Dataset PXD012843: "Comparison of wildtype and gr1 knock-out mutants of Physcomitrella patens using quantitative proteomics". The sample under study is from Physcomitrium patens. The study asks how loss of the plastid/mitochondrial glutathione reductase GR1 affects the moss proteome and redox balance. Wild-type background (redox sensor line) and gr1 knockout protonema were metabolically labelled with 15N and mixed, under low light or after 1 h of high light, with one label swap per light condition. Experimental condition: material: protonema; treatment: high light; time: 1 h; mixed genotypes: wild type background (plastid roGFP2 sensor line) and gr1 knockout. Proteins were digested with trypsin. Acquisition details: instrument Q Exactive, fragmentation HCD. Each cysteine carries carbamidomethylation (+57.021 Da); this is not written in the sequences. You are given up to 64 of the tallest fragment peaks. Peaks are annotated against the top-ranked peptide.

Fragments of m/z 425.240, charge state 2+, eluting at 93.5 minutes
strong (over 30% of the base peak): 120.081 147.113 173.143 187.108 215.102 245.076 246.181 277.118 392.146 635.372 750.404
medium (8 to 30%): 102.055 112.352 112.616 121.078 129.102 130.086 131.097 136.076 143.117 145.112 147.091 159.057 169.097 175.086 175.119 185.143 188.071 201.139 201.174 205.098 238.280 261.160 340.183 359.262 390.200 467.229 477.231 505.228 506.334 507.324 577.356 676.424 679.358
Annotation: y1 (147.113); y2 (246.181); y3 (359.262); y4 (506.334); y5 (635.372); y6 (750.404); b2 (215.102); y1-H2O (129.102); y1-NH3 (130.086); a2 (187.108); int. EFI (390.200); int. DEF (392.146); int. DEFI (505.228); immonium E (102.055); immonium F (120.081)
Sequence: VDEFIVK, probability 99%
Mods: none | Formula: C40H64N8O12 | Theoretical neutral mass: 848.4644 Da | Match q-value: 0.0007 | Organism: Physcomitrium patens | Measured neutral mass: 848.465 Da | Stretches of unproven order: none